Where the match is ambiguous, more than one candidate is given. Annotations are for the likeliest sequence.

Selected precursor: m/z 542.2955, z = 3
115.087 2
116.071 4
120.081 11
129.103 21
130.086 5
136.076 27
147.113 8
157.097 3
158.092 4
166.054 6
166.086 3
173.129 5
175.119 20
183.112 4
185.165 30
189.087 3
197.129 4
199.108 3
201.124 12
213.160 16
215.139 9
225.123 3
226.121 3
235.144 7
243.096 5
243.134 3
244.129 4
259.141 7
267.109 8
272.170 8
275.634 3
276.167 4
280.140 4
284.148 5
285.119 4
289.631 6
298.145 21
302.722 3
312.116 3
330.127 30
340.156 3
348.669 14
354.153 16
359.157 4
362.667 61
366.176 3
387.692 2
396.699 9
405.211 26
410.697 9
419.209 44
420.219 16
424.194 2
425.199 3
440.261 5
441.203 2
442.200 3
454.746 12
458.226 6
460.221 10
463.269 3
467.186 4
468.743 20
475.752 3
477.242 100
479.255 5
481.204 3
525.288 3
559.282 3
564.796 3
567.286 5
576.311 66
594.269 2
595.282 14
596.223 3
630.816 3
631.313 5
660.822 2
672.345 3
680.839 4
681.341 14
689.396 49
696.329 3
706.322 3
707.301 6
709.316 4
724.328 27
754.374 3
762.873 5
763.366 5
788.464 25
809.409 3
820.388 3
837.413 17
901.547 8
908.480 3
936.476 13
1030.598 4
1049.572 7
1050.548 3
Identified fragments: 175.119 [y1] | 276.167 [y2] | 420.219 [y4] | 477.242 [y5] | 576.311 [y6] | 689.396 [y7] | 788.464 [y8] | 901.547 [y9] | 1030.598 [y10] | 244.129 [b2] | 359.157 [b3] | 458.226 [b4] | 595.282 [b5] | 298.145 [b5(2+)] | 724.328 [b6] | 362.667 [b6(2+)] | 837.413 [b7] | 419.209 [b7(2+)] | 936.476 [b8] | 468.743 [b8(2+)] | 1049.572 [b9] | 525.288 [b9(2+)] | 158.092 [y1-17] | 259.141 [y2-17] | 559.282 [y6-17] | 226.121 [b2-18] | 441.203 [b4-17] | 289.631 [b5-17(2+)] | 706.322 [b6-18] | 707.301 [b6-17] | 354.153 [b6-17(2+)] | 820.388 [b7-17] | 410.697 [b7-17(2+)] | 567.286 [a5] | 696.329 [a6] | 908.480 [a8] | 129.103 [int VG-28] | 157.097 [int VG] | 185.165 [int IV-28] | 189.087 [int ST] | 213.160 [int IV] | 215.139 [int EI-28] | 225.123 [int EI-18] | 243.134 [int EI] | 267.109 [int HE] | 330.127 [int DDV] | 366.176 [int VHE] | 467.186 [int DDVH] | 481.204 [int DVHE]
Possible identities: {"KDDVHEIVLVGGSTR": "99%"}
Modifications: none; Molecular formula: C69H117N21O24; Calculated mass: 1623.8580 Da; Precursor mass error: +4.1 ppm; Matched intensity: 71%; Bonds covered: 12 of 14; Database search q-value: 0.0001; Measured neutral mass: 1623.865 Da

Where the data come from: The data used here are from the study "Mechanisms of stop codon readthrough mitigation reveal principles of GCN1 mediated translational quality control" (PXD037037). Organisms in this study: Caenorhabditis elegans and Homo sapiens. Digested with trypsin. Mass spectrometer Q Exactive HF, fragmentation HCD.